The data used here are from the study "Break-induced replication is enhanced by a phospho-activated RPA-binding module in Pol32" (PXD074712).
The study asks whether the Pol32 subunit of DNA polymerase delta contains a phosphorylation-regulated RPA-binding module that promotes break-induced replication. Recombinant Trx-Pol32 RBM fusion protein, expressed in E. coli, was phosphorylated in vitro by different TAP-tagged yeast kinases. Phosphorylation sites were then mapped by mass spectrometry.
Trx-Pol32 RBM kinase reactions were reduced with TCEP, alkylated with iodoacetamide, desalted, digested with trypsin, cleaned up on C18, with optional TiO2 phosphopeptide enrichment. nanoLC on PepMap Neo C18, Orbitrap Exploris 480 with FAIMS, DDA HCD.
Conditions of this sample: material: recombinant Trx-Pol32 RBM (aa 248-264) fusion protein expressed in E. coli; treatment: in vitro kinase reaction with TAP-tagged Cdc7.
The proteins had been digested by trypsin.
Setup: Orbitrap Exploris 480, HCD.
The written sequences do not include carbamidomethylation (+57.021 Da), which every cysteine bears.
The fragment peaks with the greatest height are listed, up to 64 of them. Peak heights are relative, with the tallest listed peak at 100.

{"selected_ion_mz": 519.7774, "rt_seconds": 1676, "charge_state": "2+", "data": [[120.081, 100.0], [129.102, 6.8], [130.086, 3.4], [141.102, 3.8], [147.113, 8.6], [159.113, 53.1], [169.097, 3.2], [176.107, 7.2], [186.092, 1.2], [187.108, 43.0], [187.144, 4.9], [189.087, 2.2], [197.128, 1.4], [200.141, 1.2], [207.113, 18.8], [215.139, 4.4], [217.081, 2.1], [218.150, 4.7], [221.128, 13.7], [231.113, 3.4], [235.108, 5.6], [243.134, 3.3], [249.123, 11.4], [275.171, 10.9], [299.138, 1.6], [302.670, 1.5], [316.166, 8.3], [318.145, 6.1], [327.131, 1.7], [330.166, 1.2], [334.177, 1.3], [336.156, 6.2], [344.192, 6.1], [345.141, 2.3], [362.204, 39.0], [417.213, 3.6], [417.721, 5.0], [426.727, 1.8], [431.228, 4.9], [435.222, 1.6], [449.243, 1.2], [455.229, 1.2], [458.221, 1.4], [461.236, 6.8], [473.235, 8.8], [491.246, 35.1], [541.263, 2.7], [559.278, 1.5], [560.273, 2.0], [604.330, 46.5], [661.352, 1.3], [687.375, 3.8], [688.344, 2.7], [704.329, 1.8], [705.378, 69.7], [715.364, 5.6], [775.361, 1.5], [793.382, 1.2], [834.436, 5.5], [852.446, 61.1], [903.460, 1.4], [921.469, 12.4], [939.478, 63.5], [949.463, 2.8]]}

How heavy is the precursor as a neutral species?
By the relation M = (m/z − 1.00728) × 2, M is 1037.540 Da.

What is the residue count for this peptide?
It has 10 residues.

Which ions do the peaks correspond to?
147.113: y1; 218.150: y2; 275.171: y3; 362.204: y4; 491.246: y5; 604.330: y6; 302.670: y6++; 705.378: y7; 852.446: y8; 426.727: y8++; 939.478: y9; 187.108: b2; 334.177: b3; 435.222: b4; 129.102: y1-H2O; 130.086: y1-NH3; 200.141: y2-H2O; 344.192: y4-H2O; 473.235: y5-H2O; 688.344: y7-NH3; 834.436: y8-H2O; 417.721: y8-H2O++; 921.469: y9-H2O; 461.236: y9-H2O++; 169.097: b2-H2O; 316.166: b3-H2O; 417.213: b4-H2O; 159.113: a2; 187.144: internal TI-CO; 189.087: internal ES-CO; 197.128: internal TI-H2O; 207.113: internal SF-CO; 215.139: internal TI; 217.081: internal ES; 221.128: internal FT-CO; 231.113: internal FT-H2O; 235.108: internal SF; 243.134: internal IE; 249.123: internal FT; 318.145: internal SFT-H2O; 330.166: internal IES; 336.156: internal SFT; 345.141: internal ESGA; 120.081: F immonium

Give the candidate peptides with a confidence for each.
VSFTIESGAK
Confidence in the match: 99%

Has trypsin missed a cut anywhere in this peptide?
No site was missed.

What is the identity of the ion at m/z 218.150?
The ion at m/z 218.150 is y2, corresponding to the last 2 residues (AK), charge 1+.

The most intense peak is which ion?
The annotation at m/z 120.081 is F immonium, which stands for the immonium ion of phenylalanine.